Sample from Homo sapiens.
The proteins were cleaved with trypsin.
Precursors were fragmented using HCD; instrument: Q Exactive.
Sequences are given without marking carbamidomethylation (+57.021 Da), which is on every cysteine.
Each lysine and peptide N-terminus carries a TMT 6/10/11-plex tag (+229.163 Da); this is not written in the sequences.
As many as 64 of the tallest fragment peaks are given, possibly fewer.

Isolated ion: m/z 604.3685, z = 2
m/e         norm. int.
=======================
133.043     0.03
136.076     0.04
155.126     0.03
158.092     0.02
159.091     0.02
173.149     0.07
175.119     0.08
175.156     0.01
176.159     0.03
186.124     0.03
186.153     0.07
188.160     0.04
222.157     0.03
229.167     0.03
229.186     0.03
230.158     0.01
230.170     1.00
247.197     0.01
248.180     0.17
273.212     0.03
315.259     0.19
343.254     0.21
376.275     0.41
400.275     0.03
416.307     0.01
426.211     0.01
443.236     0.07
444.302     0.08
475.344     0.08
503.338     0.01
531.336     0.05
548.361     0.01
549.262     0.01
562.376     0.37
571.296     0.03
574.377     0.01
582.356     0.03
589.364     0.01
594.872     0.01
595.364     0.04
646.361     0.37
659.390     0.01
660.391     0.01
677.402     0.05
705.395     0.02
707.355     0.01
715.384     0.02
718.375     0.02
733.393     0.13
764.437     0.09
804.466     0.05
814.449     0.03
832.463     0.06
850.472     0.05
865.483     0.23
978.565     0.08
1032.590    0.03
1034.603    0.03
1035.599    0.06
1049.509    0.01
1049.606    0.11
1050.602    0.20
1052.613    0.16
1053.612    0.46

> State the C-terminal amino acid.
Lysine, K.

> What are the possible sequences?
LTSDSVK
How sure: 99%
Alternative assignments: n/a

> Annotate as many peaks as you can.
y1	376.275
y2	475.344
y3	562.376
y4	677.402
y5	764.437
y6	865.483
b1	343.254
b2	444.302
b3	531.336
b4	646.361
b5	733.393
b6	832.463
y4-H2O	659.390
b5-H2O	715.384
b6-H2O	814.449
a1	315.259
a2	416.307
a3	503.338
a5	705.395
a6	804.466
parent-H2O^2	595.364
cleaved tag	230.170

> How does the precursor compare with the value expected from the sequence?
The calculated m/z equals 604.3686; accordingly, the error equals -0.1 ppm.